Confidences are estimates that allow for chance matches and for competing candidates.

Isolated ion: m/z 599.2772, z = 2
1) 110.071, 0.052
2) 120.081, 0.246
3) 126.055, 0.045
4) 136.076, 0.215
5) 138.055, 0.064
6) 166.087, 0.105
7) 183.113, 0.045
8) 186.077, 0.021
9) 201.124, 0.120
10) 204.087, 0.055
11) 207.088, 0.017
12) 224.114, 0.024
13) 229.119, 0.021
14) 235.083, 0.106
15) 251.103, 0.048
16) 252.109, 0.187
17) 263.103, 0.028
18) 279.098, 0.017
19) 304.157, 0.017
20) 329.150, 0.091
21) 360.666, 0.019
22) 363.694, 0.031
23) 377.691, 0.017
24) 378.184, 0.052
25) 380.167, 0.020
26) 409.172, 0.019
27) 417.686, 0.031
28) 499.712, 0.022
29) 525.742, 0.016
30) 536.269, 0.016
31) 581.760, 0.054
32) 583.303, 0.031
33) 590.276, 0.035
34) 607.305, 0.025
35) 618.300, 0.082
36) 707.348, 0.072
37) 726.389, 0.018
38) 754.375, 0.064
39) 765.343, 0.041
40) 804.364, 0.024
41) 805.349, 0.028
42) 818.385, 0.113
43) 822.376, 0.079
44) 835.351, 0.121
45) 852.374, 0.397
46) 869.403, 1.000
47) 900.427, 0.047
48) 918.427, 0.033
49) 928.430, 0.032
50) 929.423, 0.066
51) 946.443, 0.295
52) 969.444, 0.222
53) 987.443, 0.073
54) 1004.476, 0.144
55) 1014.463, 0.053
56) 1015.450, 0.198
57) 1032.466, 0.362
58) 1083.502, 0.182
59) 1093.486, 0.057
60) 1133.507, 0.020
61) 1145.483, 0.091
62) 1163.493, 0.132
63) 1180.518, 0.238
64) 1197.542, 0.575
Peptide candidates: {"NHQRAFDYF": "confident"}
PTMs: none; Calculated monoisotopic mass: 1196.5363 Da; Error: +3.0 ppm; Bond coverage: 8 of 8; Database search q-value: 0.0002; Measured neutral mass: 1196.540 Da; Residues whose order the peaks leave open: none
Matched peaks: 166.087 is y1, 329.150 is y2, 818.385 is y6, 946.443 is y7, 1083.502 is y8, 252.109 is b2, 380.167 is b3, 536.269 is b4, 607.305 is b5, 304.157 is b5 2+, 754.375 is b6, 377.691 is b6 2+, 869.403 is b7, 1032.466 is b8, 928.430 is y7-H2O, 929.423 is y7-NH3, 235.083 is b2-NH3, 852.374 is b7-NH3, 1014.463 is b8-H2O, 224.114 is a2, 1004.476 is a8, 590.276 is parent-H2O 2+, 1197.542 is parent, 251.103 is DY-CO internal, 263.103 is FD internal, 279.098 is DY internal, 110.071 is immonium H, 120.081 is immonium F, 136.076 is immonium Y

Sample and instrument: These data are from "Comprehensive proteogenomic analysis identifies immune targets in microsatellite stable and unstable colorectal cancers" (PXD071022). The sample was sourced from Homo sapiens. The sample: material: primary tumor tissue (colon); clinical group: colorectal adenocarcinoma; extract: HLA class I peptides (W6/32 immunoprecipitation). Note that the peptides were measured with no protease digestion. These spectra were measured on Orbitrap Ascend.